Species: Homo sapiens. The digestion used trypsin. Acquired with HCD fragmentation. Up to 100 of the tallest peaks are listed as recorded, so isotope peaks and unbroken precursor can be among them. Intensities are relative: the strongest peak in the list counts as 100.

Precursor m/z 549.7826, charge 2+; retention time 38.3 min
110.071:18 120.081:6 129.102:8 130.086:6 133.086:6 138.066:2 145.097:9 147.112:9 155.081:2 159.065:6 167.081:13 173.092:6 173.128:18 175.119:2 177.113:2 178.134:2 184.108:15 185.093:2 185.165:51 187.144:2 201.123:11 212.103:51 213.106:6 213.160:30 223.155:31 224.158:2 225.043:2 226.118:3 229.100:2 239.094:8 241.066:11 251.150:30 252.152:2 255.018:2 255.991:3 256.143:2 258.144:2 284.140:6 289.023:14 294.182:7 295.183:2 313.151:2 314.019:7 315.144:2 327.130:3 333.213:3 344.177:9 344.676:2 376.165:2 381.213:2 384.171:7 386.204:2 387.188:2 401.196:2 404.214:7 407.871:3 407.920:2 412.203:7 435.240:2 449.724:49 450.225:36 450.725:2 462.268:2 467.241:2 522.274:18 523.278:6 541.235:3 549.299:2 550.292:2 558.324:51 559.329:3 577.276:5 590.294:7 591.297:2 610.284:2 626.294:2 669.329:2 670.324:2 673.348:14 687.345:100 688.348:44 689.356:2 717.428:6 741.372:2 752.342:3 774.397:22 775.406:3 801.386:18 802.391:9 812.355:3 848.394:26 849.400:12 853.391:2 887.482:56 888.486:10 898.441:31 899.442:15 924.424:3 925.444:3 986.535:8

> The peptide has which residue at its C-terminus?
Lysine [K].

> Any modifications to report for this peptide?
No modification to report.

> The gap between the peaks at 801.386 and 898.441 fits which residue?
Taking the difference yields 97.055, in agreement with proline (P), residue mass 97.053.

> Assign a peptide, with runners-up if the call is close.
LSPNPWQEK 0.99

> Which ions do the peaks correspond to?
147.11 y1
404.21 y3
590.29 y4
687.35 y5
344.18 y5++
801.39 y6
401.20 y6++
898.44 y7
449.72 y7++
201.12 b2
129.10 y1-H2O
130.09 y1-NH3
258.14 y2-H2O
386.20 y3-H2O
387.19 y3-NH3
669.33 y5-H2O
670.32 y5-NH3
173.13 a2
344.68 y5++ M+1
450.23 y7++ M+1
450.73 y7++ M+2
591.30 y4 M+1
688.35 y5 M+1
689.36 y5 M+2
802.39 y6 M+1
899.44 y7 M+1
Probable co-eluting peptide: IVLTDPQSVK [z=2] - b2 213.16, y3 333.21, y5 558.32, y6 673.35, y7 774.40, y8 887.48